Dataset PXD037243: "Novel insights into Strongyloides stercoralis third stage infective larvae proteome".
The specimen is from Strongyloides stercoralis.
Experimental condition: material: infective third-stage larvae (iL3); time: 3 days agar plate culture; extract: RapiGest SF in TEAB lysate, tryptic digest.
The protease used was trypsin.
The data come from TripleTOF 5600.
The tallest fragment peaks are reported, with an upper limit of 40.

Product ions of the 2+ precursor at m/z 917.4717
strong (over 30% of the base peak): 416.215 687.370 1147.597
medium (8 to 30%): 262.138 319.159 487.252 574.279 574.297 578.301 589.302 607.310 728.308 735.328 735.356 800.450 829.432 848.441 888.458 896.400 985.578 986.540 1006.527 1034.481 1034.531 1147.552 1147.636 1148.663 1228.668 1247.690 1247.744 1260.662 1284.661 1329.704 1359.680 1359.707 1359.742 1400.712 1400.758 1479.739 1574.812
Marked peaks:
mz,ion
262.138,y2 +DK
319.159,y3 +G
416.215,y4 +P
487.252,y5 +A
574.279,y6 +S
687.370,y7 +I
800.450,y8 +L
986.540,y9 +W
1228.668,y11 +EL
1479.739,y14 +GGH
735.356,b7
848.441,b8 +L
1147.597,b10 +WL
574.297,b10 2+
1260.662,b11 +I
1329.704,b12-H2O
1400.712,b13-H2O
Rank 1: [+42.0106]-ALQGGHELWLISAPGDK
Match probability: 0.90
Other possibilities: nothing close
Modified residues: acetylation on the N-terminus; Monoisotopic mass: 1832.9421 Da; Explained intensity: 51%; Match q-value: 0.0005; Protein match: V-type proton ATPase subunit C (A0A0K0E6V9); Location: 2-18; Protein's organism: Strongyloides stercoralis